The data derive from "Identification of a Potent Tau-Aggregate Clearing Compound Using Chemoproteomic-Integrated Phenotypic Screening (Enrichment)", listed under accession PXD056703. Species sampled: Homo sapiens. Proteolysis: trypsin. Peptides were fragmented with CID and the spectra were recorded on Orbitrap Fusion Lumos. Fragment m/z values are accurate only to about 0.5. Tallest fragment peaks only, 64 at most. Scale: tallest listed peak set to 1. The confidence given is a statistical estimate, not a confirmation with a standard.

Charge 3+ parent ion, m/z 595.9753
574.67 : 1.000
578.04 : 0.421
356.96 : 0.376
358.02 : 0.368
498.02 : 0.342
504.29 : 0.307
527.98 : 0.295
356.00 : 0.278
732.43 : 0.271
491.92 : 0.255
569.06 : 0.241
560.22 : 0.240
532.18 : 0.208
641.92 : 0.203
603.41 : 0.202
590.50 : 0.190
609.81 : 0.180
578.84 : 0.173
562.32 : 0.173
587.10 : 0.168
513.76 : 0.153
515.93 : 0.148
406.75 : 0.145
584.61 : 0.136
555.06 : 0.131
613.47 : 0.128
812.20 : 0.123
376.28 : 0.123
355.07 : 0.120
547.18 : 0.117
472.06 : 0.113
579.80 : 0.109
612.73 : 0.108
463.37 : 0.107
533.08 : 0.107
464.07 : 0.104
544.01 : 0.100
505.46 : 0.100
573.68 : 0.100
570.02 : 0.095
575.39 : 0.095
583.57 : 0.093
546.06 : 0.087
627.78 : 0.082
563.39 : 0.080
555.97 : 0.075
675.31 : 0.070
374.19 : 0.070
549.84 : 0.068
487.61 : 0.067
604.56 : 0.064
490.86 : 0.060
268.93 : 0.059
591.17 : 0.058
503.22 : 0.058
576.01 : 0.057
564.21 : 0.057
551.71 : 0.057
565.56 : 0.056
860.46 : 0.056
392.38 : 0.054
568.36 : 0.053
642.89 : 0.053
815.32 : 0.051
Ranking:
- RM[+15.9949]EELHNQEVQK[+229.1629] [confident]
Molecular formula: C71[13C]4H125N22[15N]O25S | Share of listed intensity explained: 23% | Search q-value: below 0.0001 | Protein match: Non-POU domain-containing octamer-binding protein (NONO, Q15233) | Species: Homo sapiens | Observed mass: 1784.904 Da | Order not shown by the fragments: M2-E4
Peak assignments:
ion	m/z
y(1)	376.28
b(6)++	406.75
b(7)++	464.07
y(2)	504.29
y(2) 13C	505.46
b(8)++	527.98
b(4)	562.32
b(4) 13C	563.39
y(3)	603.41
y(3) 13C	604.56
b(10)++	641.92
b(5)	675.31
y(4)	732.43
y(11)++	815.32
y(5)	860.46